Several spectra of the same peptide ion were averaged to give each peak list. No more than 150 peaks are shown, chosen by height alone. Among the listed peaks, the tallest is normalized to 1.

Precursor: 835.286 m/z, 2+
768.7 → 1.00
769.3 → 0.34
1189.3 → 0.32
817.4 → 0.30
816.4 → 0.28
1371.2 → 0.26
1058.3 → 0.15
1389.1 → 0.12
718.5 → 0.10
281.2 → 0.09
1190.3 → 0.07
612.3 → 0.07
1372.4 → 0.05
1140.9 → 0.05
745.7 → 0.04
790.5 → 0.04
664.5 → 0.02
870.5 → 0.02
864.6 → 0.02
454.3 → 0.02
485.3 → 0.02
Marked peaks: y2 at 281.2 | b3 at 454.3 | b4-H3PO4 at 485.3 | y5 at 612.3 | b7 at 870.5 | b9 at 1058.3 | b10 at 1189.3 | b10 iso1 at 1190.3
Call: (+28.03)-EES(+79.97)EDDGGMMSLFD
Match probability: 0.90
Modifications: dimethylation on the N-terminus and phosphorylation on S3
Molecular formula: C64H97N14O32PS2
Share of listed intensity explained: 23%
Bonds covered: 5 of 13
Species: Arabidopsis thaliana

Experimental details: This sample is of Arabidopsis thaliana origin. Fragmented by CID. Expect fragment mass errors of up to 0.5 m/z.